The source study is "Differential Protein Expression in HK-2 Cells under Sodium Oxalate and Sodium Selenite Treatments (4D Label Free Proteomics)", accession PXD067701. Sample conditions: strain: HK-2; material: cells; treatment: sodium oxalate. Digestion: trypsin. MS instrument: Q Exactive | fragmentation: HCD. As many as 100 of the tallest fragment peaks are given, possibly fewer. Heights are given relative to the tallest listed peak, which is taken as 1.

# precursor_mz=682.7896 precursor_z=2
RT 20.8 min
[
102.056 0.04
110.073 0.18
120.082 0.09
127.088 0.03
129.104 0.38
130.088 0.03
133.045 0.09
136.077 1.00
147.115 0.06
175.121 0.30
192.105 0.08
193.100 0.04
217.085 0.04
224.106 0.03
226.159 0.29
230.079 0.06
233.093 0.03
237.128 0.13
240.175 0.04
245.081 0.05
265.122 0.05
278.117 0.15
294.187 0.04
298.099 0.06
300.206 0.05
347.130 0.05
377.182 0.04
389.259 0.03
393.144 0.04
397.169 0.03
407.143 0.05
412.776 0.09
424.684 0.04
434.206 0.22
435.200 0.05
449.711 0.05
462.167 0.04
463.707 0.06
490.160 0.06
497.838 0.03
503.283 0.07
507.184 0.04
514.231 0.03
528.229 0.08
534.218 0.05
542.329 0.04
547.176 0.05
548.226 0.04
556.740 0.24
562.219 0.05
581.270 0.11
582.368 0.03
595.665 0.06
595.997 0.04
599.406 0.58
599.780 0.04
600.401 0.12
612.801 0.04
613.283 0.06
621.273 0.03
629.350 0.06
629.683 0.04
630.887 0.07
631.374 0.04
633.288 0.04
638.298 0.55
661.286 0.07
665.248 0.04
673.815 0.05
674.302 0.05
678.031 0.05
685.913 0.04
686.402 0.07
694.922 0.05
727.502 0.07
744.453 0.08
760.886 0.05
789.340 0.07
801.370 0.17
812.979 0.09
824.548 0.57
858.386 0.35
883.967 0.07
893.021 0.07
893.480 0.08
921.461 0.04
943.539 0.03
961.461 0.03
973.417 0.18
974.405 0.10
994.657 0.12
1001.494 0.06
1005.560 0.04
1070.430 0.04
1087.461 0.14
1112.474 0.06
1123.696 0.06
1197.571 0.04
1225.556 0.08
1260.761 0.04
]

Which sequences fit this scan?
GGYNDGYGFGSDR
Confidence in the match: 99%

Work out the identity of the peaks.
120.082  Imm-F
136.077  Imm-Y
175.121  y1
278.117  b3
377.182  y3
393.144  int. YND
434.206  y4
490.160  b5-NH3
507.184  b5
581.270  y5
621.273  y6-NH3
638.298  y6
801.370  y7
858.386  y8
973.417  y9
1070.430  y10-NH3
1087.461  y10

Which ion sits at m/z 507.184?
The signal at m/z 507.184 corresponds to b5, namely the first 5 residues (GGYND), charge 1+.

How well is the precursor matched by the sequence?
m/z calculated: 682.7787. Resulting error: +15.9 ppm.